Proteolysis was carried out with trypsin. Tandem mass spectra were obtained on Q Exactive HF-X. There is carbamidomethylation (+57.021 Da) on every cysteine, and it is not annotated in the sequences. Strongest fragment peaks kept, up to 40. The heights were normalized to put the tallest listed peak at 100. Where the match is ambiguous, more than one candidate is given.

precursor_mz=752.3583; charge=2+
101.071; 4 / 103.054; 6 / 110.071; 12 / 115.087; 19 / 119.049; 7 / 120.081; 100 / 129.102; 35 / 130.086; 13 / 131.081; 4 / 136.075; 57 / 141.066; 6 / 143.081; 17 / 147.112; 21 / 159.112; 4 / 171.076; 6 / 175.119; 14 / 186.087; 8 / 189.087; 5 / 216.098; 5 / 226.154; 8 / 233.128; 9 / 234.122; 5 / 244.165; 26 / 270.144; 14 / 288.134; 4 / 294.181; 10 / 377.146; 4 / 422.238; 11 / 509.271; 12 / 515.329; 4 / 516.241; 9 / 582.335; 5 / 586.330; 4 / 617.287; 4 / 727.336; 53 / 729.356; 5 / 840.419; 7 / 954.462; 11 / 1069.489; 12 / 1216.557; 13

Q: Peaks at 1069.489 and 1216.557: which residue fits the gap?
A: Gap 147.068: phenylalanine (F), residue mass 147.068.

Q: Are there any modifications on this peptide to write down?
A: Negative.

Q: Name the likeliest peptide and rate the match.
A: STVFDNLPNPEDR (prob. 99%)

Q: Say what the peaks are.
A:
Imm-F 120.081
b(2)-18 171.076
y(1) 175.119
b(2) 189.087
b(3)-18 270.144
int. FDN 377.146
int. LPNP 422.238
y(4) 516.241
y(6) 727.336
y(7) 840.419
y(8) 954.462
y(9) 1069.489
y(10) 1216.557